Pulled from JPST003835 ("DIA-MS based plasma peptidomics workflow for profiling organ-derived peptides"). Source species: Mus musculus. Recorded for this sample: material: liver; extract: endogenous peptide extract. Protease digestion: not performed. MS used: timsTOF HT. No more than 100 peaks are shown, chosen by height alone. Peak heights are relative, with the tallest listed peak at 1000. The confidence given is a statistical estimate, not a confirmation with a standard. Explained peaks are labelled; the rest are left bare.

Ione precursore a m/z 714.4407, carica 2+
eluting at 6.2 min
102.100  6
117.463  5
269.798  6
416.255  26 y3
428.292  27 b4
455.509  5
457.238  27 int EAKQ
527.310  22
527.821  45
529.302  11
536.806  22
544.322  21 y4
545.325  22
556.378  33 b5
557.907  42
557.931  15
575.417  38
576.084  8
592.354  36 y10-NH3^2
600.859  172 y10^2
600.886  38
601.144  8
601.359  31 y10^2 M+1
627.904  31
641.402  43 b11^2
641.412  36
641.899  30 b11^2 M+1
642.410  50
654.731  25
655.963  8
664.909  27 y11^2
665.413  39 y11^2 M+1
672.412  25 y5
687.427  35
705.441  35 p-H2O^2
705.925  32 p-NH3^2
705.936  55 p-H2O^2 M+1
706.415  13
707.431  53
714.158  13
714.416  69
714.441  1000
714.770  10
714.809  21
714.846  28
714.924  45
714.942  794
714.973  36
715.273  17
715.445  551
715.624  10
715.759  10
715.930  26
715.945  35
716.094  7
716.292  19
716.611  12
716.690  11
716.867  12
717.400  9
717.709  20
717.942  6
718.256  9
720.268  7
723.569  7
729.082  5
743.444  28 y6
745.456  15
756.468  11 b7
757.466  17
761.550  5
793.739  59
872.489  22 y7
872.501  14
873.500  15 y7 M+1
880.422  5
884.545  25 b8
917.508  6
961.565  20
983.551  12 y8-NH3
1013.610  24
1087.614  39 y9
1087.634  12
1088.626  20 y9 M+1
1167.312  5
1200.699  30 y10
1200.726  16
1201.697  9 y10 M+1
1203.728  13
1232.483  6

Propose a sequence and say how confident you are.
VKLSKEAKQRLQ
Reliability: near certain, 99%
Also possible: none

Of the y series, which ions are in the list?
y3, y4, y5, y6, y7, y9, y10 and y11.

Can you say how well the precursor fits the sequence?
Error +3.4 ppm vs. calculated m/z 714.4383.

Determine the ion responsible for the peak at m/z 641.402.
The m/z 641.402 peak is b11^2, meaning the first 11 residues (VKLSKEAKQRL), charge 2+.